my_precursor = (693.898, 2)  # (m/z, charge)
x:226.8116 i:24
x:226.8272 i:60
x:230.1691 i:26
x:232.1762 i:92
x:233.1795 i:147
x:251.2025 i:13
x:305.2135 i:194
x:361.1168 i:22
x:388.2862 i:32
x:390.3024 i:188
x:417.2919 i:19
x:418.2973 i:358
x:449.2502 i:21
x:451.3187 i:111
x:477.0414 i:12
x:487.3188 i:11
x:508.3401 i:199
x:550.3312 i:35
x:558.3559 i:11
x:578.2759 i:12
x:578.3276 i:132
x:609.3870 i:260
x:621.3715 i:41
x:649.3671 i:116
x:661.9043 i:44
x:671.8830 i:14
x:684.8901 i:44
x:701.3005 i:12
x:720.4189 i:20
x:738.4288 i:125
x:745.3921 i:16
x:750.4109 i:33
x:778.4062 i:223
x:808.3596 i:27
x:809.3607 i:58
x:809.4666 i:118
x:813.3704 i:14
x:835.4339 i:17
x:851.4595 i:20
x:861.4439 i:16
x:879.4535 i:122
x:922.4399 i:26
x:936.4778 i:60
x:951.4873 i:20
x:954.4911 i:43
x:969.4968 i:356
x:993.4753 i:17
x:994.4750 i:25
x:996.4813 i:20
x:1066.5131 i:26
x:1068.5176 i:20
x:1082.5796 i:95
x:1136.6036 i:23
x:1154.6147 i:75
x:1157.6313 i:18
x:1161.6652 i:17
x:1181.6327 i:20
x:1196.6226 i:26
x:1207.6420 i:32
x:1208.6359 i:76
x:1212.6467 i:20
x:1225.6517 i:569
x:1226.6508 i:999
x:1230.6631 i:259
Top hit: (tmtpro)-IC(cam)AETGK(tmtpro)
Reliability: 99%
Runners-up: none
Modifications: a TMTpro tag on the N-terminus, carbamidomethylation on C2 and a TMTpro tag on K7
Elemental formula: C47[13C]14H105N11[15N]4O18S
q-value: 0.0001
Measured neutral mass: 1385.781 Da
Interpreted peaks: {"418.2973": "b1", "969.4968": "y6", "609.3870": "y3", "778.4062": "b4", "508.3401": "y2", "305.2135": "cleaved tag", "390.3024": "a1", "578.3276": "b2", "738.4288": "y4", "879.4535": "b5", "809.4666": "y5", "649.3671": "b3", "451.3187": "y1", "936.4778": "b6", "684.8901": "prec-H2O(2+)", "621.3715": "a3", "550.3312": "a2", "750.4109": "a4", "361.1168": "internal C(cam)AE", "851.4595": "a5", "720.4189": "y4-H2O", "951.4873": "y6-H2O", "861.4439": "b5-H2O"}

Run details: The proteins were cleaved with trypsin. The mass spectrometer was Orbitrap Fusion Lumos.